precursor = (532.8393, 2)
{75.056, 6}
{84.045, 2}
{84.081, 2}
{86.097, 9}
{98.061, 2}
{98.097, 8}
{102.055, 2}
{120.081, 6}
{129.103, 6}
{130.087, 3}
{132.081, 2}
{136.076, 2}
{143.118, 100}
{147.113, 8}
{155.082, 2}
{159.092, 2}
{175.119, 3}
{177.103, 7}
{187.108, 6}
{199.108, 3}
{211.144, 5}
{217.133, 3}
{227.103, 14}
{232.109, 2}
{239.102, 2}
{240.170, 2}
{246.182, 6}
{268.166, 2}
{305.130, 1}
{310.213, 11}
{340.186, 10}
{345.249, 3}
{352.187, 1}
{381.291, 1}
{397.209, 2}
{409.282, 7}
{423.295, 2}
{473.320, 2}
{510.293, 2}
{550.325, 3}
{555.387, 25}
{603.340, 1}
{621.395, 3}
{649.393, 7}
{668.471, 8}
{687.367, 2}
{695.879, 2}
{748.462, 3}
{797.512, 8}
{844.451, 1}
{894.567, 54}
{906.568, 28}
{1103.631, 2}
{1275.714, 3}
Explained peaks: 147.113 y1 +K, 246.182 y2 +V, 345.249 y3 +V, 555.387 y5 +PL, 668.471 y6 +I, 797.512 y7 +E, 894.567 y8 +P, 268.166 b2 +(cam)-IP, 397.209 b3 +E, 510.293 b4 +I, 129.103 y1-H2O, 130.087 y1-NH3, 143.118 a1, 240.170 a2, 199.108 internal-PE-CO, 211.144 internal-IP, 227.103 internal-PE, 310.213 internal-PLV, 340.186 internal-PEI, 409.282 internal-PLVV, 423.295 internal-IPLV, 550.325 internal-PEIPL, 649.393 internal-PEIPLV, 84.045 immonium E-H2O, 84.081 immonium K-NH3, 86.097 immonium L/I, 102.055 immonium E
Interpretation: (cam)-IPEIPLVVK - 90%
Modifications: carbamidomethylation on the N-terminus
Formula: C51H89N11O13
Explained intensity: 75%
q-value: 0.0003
Protein match: Large ribosomal subunit protein uL15 (BJF96_g8253, A0A2J8FAG5)
Precursor neutral mass: 1063.664 Da
Order taken from the database: P5-L6

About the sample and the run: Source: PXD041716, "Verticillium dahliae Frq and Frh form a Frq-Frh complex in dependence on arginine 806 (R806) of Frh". This one is from Verticillium dahliae JR2. Protein digestion was performed with trypsin. Spectra were acquired on Q Exactive HF. Fragments with a clear isotope pattern were recalculated as singly charged ions.